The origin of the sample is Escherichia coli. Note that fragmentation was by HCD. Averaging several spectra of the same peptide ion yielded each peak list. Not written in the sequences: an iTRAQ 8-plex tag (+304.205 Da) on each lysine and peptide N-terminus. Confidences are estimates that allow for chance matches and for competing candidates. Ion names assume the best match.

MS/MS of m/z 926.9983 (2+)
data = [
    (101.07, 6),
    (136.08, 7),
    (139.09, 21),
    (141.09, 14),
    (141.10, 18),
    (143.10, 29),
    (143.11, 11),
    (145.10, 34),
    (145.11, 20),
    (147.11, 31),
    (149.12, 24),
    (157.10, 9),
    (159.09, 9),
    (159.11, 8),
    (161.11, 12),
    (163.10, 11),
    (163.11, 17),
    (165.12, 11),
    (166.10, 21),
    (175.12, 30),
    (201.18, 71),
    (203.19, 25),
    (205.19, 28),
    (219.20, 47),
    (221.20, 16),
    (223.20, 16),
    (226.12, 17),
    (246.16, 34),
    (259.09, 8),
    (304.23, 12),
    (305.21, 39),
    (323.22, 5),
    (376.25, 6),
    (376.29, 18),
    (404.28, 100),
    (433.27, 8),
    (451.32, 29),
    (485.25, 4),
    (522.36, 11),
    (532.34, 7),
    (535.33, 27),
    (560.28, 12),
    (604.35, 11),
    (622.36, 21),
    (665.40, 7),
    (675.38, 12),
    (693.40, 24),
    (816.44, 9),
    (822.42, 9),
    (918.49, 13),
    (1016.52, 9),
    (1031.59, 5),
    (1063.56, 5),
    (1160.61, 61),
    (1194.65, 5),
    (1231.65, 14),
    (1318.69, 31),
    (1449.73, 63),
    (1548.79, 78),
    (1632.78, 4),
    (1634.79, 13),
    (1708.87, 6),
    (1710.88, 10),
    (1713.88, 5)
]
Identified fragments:
101.07,immonium Q
136.08,immonium Y
175.12,y1
246.16,y2
305.21,whole tag
376.29,a1
404.28,b1
485.25,y4-H2O
535.33,b2
560.28,y5
604.35,b3-H2O
622.36,b3
665.40,a4
675.38,b4-H2O
693.40,b4
822.42,y7
1031.59,b7
1063.56,y9
1160.61,y10
1194.65,b8
1231.65,y11
1318.69,y12
1449.73,y13
Top hit: VMSAPQLYVGQEAR
Chance of being right: 99%
Matched intensity: 42%
Order not fixed by the main ion series: Q6-L7, G10-E12